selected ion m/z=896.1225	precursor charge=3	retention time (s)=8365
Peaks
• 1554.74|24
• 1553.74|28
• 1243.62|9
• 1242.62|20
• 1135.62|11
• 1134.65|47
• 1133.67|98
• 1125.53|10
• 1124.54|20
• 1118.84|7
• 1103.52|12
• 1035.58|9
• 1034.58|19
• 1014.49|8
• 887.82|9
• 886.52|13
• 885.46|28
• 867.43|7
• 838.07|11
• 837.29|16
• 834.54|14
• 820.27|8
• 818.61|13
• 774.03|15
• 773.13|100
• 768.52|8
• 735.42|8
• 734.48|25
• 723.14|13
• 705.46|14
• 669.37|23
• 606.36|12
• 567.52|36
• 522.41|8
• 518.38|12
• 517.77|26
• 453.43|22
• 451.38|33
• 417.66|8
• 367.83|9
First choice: (tmtpro)-GPFVEAEVPDVDLEC(triox)PDAK(tmtpro)
Estimated probability: 0.90
Modifications: a TMTpro tag on the N-terminus, trioxidation on C15 and a TMTpro tag on K19; Elemental formula: C105[13C]14H186N22[15N]4O41S; Theoretical neutral mass: 2685.3341 Da; Mass error: +4.3 ppm; Matched intensity: 69%; Bond coverage: 12 of 18; Species: Homo sapiens; Residues the ladder does not order: G1-F3, P9-V11, D12-L13, P16-D17
Fragment annotation: 1133.67 b8, 1134.65 b8 isotope, 567.52 b8^2+, 451.38 y1, 885.46 y5, 1553.74 y11, 517.77 b7^2+, 734.48 y4, 1554.74 y11 isotope, 453.43 b6^2+, 1242.62 y8, 1034.58 b7, 837.29 b13^2+, 705.46 b4, 834.54 b5, 886.52 y5 isotope, 723.14 b11^2+, 606.36 b3, 367.83 y4^2+, 1035.58 b7 isotope, 1243.62 y8 isotope, 522.41 y2, 1014.49 y6, 768.52 y11-18^2+, 735.42 y4 isotope, 1118.84 b18^2+, 867.43 y5-18

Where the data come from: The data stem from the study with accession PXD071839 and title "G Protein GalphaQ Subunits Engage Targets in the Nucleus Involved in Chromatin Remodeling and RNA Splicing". Sample source (organism): Homo sapiens. Experimental condition: strain: HEK293A; material: cells; extract: streptavidin pulldown of biotinylated proteins; multiplexed conditions: Galphaq(Q209L)-TurboID, Galphaq(wild type)-TurboID, TurboID-CaaX control. For digestion, trypsin was used. Mass spectrometer: Orbitrap Fusion. Fragmentation method: CID. Fragment masses are of low resolution, good to about 0.5 m/z.